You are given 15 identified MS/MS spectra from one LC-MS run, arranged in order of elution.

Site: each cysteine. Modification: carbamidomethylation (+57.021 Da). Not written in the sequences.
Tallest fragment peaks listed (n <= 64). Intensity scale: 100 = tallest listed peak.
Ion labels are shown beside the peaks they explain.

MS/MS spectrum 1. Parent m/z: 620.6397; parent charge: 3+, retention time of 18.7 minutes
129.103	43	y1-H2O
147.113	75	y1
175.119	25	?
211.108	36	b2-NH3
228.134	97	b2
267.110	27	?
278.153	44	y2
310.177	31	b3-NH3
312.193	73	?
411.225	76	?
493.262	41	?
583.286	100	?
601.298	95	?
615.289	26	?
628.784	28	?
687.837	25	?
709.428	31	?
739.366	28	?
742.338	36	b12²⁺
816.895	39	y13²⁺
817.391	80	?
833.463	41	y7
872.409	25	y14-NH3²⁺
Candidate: VQVCHEHHTINQVMK
Estimated confidence: probable
Modifications: only the fixed ones

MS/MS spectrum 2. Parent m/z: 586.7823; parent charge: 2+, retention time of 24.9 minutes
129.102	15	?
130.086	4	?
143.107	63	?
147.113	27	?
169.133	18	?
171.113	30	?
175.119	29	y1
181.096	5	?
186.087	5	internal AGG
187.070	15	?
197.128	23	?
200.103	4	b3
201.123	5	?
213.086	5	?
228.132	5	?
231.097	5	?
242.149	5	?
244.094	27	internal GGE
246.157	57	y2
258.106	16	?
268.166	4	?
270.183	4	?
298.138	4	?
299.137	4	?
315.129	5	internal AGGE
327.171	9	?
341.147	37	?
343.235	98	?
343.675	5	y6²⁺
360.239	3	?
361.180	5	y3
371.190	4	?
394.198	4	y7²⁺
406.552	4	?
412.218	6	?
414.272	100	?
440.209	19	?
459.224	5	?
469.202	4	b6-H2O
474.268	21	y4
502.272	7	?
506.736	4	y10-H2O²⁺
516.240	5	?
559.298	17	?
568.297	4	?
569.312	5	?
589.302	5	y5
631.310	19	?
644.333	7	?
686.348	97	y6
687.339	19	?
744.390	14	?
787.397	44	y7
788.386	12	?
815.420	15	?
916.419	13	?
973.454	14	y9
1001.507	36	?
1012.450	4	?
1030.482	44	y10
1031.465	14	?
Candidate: AAGGETPDLDAR
Estimated confidence: secure
Modifications: none

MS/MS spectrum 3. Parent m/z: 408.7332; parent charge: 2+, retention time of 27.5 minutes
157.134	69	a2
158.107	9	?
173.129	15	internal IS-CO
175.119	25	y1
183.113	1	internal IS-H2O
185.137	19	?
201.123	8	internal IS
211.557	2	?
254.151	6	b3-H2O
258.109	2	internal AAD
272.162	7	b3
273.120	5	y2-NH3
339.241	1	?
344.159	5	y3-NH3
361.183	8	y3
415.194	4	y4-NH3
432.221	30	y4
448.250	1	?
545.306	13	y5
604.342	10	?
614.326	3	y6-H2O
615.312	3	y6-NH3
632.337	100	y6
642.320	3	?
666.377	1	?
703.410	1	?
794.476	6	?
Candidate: AISLAADR
Estimated confidence: secure
Modifications: none

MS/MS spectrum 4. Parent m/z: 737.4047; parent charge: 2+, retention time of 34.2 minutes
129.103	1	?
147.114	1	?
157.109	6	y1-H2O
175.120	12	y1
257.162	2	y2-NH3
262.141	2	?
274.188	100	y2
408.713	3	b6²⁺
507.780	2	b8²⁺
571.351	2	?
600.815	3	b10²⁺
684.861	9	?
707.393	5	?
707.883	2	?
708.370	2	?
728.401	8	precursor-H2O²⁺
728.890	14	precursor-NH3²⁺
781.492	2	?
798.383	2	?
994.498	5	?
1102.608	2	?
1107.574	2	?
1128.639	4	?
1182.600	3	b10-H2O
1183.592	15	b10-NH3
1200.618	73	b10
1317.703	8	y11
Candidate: RPYYHVVVADVR
Estimated confidence: probable
Modifications: none

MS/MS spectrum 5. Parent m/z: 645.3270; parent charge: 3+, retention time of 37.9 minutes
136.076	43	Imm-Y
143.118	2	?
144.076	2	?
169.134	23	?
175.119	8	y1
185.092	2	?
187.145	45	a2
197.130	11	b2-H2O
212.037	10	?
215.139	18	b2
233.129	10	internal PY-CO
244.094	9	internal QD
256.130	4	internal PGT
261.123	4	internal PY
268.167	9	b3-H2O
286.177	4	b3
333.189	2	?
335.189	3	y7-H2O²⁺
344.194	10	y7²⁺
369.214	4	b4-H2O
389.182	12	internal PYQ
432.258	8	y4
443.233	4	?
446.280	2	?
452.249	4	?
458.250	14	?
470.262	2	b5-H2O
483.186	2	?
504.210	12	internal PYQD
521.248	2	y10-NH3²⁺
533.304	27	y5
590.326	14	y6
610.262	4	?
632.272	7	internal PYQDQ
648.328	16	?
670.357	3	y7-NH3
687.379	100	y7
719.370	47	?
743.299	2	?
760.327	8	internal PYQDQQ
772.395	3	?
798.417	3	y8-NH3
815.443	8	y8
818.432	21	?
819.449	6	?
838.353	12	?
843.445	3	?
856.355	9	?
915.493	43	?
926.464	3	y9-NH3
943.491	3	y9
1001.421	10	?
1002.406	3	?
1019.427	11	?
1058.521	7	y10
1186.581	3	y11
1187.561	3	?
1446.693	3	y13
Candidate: TIATTPYQDQQPGTSGLR
Estimated confidence: secure
Modifications: none
Further peaks fit a co-eluting peptide: MPHSASTGSYPVADSLSAR/3 at m/z 645.31, with y3 333.189, y6 648.328, y7 719.370, y8 818.432, y9 915.493, b10 1019.427

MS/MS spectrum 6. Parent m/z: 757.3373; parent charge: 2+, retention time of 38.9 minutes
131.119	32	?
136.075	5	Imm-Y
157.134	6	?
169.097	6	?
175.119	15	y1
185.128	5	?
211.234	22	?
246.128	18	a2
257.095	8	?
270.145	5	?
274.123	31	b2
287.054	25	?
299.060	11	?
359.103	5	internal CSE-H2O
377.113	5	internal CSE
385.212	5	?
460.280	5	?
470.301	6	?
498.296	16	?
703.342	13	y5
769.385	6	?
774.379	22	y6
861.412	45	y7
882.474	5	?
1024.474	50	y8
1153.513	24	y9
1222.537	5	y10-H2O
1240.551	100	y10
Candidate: LCSEYSATTYYR
Estimated confidence: secure
Modifications: only the fixed ones

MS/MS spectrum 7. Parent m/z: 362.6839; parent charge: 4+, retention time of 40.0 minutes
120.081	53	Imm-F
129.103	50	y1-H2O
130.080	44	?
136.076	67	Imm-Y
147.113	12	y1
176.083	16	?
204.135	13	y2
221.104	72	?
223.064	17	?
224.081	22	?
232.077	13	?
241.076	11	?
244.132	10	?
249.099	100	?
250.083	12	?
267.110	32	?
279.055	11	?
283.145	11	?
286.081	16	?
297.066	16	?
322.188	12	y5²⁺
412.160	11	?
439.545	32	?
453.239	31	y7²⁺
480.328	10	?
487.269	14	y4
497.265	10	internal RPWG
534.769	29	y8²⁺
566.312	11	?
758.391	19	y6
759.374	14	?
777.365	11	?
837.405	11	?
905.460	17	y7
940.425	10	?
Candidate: IEHYFDRPWGK
Estimated confidence: secure
Modifications: none

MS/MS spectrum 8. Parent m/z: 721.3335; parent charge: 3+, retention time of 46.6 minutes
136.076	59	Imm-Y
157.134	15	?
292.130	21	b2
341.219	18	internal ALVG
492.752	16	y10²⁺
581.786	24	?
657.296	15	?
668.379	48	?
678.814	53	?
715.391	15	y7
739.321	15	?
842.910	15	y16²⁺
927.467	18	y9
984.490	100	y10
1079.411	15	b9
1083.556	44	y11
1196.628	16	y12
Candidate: YQGEPCCALVGPDGAGHFVK
Estimated confidence: probable
Modifications: only the fixed ones

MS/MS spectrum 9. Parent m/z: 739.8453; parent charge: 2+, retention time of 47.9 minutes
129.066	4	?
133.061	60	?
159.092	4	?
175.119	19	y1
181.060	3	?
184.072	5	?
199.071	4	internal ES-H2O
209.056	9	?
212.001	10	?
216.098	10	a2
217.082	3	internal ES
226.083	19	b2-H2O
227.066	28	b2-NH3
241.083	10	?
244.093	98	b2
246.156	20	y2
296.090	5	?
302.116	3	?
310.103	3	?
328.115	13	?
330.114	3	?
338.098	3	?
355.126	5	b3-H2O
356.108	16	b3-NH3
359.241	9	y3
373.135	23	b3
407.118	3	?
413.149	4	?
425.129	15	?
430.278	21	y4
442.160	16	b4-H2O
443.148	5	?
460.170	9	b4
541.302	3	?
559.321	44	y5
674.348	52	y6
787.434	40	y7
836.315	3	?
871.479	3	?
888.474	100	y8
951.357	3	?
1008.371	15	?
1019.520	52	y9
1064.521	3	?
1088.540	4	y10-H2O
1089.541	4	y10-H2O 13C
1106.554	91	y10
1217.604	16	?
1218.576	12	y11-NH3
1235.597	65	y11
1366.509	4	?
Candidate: DQESMTLDEAIAR
Estimated confidence: secure
Modifications: none

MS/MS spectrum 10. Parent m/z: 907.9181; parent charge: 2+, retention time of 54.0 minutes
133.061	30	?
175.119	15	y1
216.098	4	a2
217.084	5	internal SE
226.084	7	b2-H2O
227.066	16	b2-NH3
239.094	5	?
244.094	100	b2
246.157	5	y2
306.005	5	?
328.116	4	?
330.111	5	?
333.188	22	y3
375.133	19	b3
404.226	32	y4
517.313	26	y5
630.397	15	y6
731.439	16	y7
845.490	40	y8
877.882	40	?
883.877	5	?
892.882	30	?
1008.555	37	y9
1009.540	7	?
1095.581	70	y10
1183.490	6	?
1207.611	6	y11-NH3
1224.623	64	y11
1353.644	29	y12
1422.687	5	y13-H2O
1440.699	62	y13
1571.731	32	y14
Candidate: DQMSEESYNTLLASAR
Estimated confidence: secure
Modifications: none

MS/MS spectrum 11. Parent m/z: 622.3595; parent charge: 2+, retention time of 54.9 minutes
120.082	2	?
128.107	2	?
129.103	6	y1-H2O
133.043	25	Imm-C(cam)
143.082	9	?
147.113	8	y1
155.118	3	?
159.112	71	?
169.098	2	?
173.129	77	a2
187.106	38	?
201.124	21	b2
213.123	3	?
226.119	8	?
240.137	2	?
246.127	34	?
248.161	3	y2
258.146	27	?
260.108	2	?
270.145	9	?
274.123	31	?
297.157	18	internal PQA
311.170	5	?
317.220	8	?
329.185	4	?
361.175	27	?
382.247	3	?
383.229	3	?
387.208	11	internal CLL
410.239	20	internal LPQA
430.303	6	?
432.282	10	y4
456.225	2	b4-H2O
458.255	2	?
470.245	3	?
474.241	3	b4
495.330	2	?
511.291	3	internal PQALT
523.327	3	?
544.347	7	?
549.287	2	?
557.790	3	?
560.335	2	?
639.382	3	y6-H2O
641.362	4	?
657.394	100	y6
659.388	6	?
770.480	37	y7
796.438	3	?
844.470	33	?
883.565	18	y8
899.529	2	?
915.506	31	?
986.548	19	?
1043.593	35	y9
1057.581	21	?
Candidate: TVCLLPQALTK
Estimated confidence: secure
Modifications: only the fixed ones

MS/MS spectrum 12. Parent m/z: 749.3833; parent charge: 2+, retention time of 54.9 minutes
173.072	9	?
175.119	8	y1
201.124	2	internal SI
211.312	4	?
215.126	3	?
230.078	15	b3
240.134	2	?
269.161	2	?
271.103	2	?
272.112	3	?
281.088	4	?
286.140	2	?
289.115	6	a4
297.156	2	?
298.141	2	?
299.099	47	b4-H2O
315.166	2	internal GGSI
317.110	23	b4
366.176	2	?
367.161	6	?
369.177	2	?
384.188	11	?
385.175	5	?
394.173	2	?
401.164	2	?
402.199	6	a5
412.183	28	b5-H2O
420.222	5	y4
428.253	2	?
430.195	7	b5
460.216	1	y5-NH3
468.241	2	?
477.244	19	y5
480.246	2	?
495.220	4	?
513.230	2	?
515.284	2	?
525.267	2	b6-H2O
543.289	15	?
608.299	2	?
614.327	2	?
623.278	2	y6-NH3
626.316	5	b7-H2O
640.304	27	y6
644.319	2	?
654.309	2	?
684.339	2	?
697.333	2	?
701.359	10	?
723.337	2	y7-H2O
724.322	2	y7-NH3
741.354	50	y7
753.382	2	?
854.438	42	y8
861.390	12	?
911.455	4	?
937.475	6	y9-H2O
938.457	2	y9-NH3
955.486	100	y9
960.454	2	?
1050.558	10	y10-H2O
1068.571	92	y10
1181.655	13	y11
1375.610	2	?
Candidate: DGGSILTLTYGGSTR
Estimated confidence: secure
Modifications: none

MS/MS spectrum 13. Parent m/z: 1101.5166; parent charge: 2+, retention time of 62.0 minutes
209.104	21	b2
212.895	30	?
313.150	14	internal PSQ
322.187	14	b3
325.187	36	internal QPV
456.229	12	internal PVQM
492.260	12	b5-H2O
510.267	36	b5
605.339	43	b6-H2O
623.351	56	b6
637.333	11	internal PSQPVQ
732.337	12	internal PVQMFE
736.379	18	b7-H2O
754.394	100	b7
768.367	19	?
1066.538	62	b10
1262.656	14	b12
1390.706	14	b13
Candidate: HAISTIMPSQPVQMFEGEEA
Estimated confidence: probable
Modifications: none

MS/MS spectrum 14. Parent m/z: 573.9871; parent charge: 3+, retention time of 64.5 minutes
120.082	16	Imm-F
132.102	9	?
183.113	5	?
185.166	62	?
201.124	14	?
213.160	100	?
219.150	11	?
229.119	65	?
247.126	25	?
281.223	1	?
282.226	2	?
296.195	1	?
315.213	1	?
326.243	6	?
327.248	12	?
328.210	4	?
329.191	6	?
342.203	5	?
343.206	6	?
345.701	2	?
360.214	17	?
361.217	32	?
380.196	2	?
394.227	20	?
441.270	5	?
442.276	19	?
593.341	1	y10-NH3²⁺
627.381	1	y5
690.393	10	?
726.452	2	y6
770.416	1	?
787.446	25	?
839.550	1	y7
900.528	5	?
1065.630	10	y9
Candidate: FQELHPELVELLPR
Estimated confidence: probable
Modifications: none

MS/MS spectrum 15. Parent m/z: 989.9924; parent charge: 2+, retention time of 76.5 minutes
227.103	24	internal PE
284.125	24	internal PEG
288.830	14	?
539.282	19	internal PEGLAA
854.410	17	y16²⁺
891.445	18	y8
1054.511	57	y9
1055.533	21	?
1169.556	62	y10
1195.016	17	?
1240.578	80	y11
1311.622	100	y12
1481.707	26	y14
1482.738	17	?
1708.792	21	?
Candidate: ASLPEGLAADYAACMLGLR
Estimated confidence: probable
Modifications: only the fixed ones

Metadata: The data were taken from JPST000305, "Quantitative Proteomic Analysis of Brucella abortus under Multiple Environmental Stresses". Organism of origin: Brucella abortus. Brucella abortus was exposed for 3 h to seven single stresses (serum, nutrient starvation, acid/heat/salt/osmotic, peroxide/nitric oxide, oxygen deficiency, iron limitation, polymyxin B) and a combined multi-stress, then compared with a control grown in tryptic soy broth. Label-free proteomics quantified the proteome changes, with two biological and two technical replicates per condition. Cells were washed, sonicated in lysis buffer, then proteins were reduced, alkylated and trypsin-digested in solution. Nano-LC C18, 195 min gradient, Q Exactive HF, data-dependent top-15 HCD, label-free quantification with Proteome Discoverer/SEQUEST. Experimental condition: strain: 104-M; material: cells. Enzymatic digestion was performed using trypsin.